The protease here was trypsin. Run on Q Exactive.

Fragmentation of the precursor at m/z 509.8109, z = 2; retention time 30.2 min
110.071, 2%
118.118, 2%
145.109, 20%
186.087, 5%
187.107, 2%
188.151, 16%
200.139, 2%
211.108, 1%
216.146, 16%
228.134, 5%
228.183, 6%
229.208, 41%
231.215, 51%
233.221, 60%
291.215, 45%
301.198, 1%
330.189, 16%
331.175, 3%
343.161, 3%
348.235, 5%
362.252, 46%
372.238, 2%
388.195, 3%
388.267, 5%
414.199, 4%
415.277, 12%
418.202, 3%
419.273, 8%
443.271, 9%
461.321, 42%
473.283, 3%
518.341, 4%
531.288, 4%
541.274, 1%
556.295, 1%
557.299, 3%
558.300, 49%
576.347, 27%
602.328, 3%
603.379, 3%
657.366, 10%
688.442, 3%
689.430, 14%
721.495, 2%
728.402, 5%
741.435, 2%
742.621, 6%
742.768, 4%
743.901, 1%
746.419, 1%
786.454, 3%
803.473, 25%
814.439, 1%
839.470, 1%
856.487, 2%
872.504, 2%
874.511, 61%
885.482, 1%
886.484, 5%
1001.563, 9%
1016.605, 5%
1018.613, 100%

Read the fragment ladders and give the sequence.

The precursor at m/z 509.8109 with charge 2+ has a neutral mass of 1017.607 Da.

y ladder, read from the C-terminal end, beginning with water plus a proton (19.018):
y1 291.215: +272.197 = K(+144.10)
y2 362.252: +71.037 = A
y3 461.321: +99.069 = V
y4 576.347: +115.026 = D
y5 689.430: +113.083 = L/I
y6 803.473: +114.043 = N
Going from the last y ion to the whole peptide (MH+): 215.14 = A with the terminal +144.10

The b ladder begins at 1.007 (a proton) and is read from the N-terminus:
b1 216.146: +215.139 = A with the terminal +144.10
b2 330.189: +114.043 = N
b3 443.271: +113.082 = L/I
b4 558.300: +115.029 = D
b5 657.366: +99.066 = V
b6 728.402: +71.036 = A
Gap between the last b ion and the whole peptide (MH+, less water): 272.20 = K(+144.10)

Spectrum assigned to (+144.10)-ANLDVAK(+144.10) (calc. 1017.606 Da). The steps do not tell L from I, so the letters chosen there are not shown by the ladders.

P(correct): 99%
Assigned peaks:
p 1018.613
b4 558.300
y2 362.252
y1 291.215
y3 461.321
y4 576.347
y6 803.473
cleaved tag 145.109
b1 216.146
a1 188.151
b2 330.189
y5 689.430
a3 415.277
b5 657.366
b3 443.271
int NL 228.134
b6 728.402
y6-NH3 786.454
int NLD 343.161
int NL-CO 200.139
b4-NH3 541.274